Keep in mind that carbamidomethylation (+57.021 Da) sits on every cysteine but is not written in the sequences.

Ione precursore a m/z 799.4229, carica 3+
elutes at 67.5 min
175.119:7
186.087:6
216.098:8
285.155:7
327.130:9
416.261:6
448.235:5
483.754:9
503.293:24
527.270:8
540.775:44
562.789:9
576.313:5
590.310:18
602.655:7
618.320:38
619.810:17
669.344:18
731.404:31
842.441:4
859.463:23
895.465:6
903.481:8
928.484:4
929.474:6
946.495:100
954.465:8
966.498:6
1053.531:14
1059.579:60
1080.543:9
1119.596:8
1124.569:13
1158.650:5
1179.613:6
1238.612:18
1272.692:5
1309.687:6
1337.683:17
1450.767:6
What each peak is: 175.119 = y1; 416.261 = y4; 503.293 = y5; 618.320 = y6; 731.404 = y7; 859.463 = y8; 946.495 = y9; 1059.579 = y10; 1158.650 = y11; 1272.692 = y12; 1119.596 = y21++; 954.465 = b9; 1053.531 = b10; 527.270 = b10++; 1124.569 = b11; 562.789 = b11++; 1238.612 = b12; 619.810 = b12++; 1337.683 = b13; 669.344 = b13++; 1450.767 = b14; 842.441 = y8-NH3; 928.484 = y9-H2O; 929.474 = y9-NH3; 1309.687 = a13; 186.087 = internal-AN; 216.098 = internal-SQ; 285.155 = internal-VAN; 327.130 = internal-PND
Proposed sequence: SAPNDIREAVANVISQLDSGALR
ID confidence: firm
Alternative assignments: none in contention
Precursor mass error: +0.6 ppm
Bonds covered: 13 of 22
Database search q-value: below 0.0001
Source protein: 2,3,4,5-tetrahydropyridine-2,6-dicarboxylate N-succinyltransferase (dapD, Q0KA05)
Species: Cupriavidus necator
Order not fixed by the main ion series: S1-A2, P3-A9, G20-L22

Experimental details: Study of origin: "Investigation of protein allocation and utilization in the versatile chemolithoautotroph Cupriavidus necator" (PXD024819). The sample was obtained from Cupriavidus necator H16. Experimental condition: strain: H16 (DSM 428); genome: GCA_000009285.2; material: whole cells; setting: chemostat steady state; medium: minimal medium, ammonium limitation (fructose carbon source); dilution rate: 0.20 per hour. Digestion: trypsin. Spectra from Q Exactive HF, fragmentation method HCD.